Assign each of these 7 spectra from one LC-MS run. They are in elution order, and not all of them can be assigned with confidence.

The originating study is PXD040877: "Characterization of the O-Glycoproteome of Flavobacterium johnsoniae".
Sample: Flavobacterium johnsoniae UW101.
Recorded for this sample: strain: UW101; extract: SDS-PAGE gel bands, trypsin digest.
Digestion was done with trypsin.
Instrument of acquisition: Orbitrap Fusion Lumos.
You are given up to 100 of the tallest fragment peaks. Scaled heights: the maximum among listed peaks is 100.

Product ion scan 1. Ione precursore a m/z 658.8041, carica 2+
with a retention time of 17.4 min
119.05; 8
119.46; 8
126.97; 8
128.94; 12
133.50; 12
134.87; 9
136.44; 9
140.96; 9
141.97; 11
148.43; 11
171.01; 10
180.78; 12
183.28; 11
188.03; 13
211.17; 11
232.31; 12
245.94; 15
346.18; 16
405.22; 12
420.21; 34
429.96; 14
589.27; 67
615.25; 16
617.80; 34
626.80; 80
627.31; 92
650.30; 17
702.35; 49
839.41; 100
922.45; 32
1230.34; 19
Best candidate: TGTAM[+15.9949]HINENGR
How sure: fairly confident, 90%
Fragment assignments: y3 (346.18), y7^2 (420.21), y5 (589.27), b6 (615.25), parent-CH4SO^2 (626.80), parent-CH4SO^2 13C (627.31), parent-NH3^2 (650.30), y6 (702.35), y7 (839.41), y8-CH4SO (922.45)

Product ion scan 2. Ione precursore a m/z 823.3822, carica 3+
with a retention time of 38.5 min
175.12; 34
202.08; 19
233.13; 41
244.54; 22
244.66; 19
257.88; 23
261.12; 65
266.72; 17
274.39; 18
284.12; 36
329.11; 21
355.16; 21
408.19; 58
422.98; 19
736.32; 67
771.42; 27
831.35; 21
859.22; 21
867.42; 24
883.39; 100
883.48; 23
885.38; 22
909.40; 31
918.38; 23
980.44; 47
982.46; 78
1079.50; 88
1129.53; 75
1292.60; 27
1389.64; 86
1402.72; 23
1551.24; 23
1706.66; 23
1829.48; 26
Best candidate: KNSAETYDAVPYFVFSNSTGDR
How sure: fairly confident, 90%
Fragment assignments: y1 (175.12), int(NS) (202.08), int(PY-CO) (233.13), int(PY) (261.12), int(PYF) (408.19), y7 (736.32), y8 (883.39), b8 (909.40), b9 (980.44), y9 (982.46), b10 (1079.50), y10 (1129.53), y11 (1292.60), y12 (1389.64)

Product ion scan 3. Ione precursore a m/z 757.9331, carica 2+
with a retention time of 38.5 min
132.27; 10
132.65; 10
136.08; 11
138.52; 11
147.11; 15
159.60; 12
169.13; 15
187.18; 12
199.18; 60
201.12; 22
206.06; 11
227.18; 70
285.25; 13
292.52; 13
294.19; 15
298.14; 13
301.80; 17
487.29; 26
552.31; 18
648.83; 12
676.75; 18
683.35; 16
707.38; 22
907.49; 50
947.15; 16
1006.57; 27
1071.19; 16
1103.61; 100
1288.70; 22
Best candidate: LLANPVSINTTMIK
How sure: fairly confident, 90%
Fragment assignments: y1 (147.11), a2 (199.18), int(SI) (201.12), b2 (227.18), y10^2 (552.31), y6 (707.38), y8 (907.49), y9 (1006.57), y10 (1103.61), y12 (1288.70)

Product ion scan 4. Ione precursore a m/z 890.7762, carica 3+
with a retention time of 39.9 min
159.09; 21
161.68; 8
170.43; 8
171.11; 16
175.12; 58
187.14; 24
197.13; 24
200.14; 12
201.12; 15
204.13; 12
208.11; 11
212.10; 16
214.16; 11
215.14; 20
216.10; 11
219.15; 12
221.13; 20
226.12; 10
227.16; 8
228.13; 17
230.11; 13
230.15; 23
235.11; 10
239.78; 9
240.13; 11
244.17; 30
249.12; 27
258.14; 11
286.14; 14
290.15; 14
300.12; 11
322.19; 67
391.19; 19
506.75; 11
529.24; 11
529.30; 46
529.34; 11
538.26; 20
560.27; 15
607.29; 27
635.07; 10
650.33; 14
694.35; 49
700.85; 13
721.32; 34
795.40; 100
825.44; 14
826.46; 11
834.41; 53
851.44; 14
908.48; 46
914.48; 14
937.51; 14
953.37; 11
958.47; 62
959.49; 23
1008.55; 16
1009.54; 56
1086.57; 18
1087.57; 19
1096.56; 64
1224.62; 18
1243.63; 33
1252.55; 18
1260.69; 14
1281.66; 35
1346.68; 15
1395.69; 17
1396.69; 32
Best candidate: [-17.0265]-QTGTVHNLKSGGYTFSTLTGVFTDR
How sure: confident, 99%
Fragment assignments: y1 (175.12), int(GTV-H2O) (240.13), int(GTV) (258.14), y2 (290.15), y3 (391.19), y4 (538.26), b6 (607.29), y6 (694.35), b7 (721.32), y7 (795.40), b8 (834.41), y8 (908.48), y9 (1009.54), y10 (1096.56), y11 (1243.63)

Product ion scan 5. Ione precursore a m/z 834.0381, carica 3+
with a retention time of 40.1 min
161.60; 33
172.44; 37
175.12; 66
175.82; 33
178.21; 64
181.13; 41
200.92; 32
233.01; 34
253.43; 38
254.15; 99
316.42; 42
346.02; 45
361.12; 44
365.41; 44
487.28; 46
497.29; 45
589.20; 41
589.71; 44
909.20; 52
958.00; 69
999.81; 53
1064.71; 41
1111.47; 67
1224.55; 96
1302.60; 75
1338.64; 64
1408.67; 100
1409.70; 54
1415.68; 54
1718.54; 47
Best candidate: MNDAFDGNNLALLNDDM[+15.9949]MWKR
How sure: tentative, 50%
Close rivals: MNDAFDGNNLALLNDDMM[+15.9949]WKR, tentative, 40%
Positional isomers that this scan does not fully resolve.
Fragment assignments (top candidate): y1 (175.12), b3 (361.12), y8 (1111.47), y9 (1224.55), y11 (1408.67)

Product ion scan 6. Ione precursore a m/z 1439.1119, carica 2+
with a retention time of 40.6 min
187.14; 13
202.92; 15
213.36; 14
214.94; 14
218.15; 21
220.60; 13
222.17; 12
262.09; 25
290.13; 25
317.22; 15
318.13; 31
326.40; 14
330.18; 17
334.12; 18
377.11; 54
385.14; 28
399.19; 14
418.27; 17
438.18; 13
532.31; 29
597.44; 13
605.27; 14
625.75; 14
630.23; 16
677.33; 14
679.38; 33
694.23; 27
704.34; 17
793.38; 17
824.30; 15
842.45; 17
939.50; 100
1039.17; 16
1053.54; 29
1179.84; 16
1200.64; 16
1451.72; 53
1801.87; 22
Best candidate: MWM[+15.9949]NDPDGDGFGSPTAENPYFNTVAK
How sure: tentative, 45%
Close rivals: M[+15.9949]WMNDPDGDGFGSPTAENPYFNTVAK, tentative, 45%
Positional isomers that this scan does not fully resolve.
Fragment assignments (top candidate): y2 (218.15), int(M[+15.9949]N) (262.09), a2 (290.13), y3 (317.22), b2 (318.13), int(WM[+15.9949]) (334.12), int(M[+15.9949]ND) (377.11), int(DPDG) (385.14), int(PTAE) (399.19), y4 (418.27), y5 (532.31), b5-CH4SO (630.23), y6 (679.38), b5 (694.23), y8 (939.50), y9 (1053.54), y13 (1451.72)

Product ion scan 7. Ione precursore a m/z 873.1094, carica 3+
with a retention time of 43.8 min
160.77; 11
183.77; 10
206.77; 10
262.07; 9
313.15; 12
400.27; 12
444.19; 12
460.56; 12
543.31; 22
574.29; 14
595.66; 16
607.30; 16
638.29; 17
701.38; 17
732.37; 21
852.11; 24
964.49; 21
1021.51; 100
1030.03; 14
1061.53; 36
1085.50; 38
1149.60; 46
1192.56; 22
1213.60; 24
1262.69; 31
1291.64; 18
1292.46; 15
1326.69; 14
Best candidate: KSNMVTALTDMVIKGYNIASTGM[+15.9949]R
How sure: fairly confident, 90%
Fragment assignments: b3-NH3 (313.15), b4-NH3 (444.19), y6-CH4SO (574.29), y11^2 (607.30), y6 (638.29), b7 (732.37), y9-CH4SO (964.49), y10-CH4SO (1021.51), b10 (1061.53), y10 (1085.50), y11-CH4SO (1149.60), b11 (1192.56), y11 (1213.60), y12-CH4SO (1262.69), b12 (1291.64), y12 (1326.69)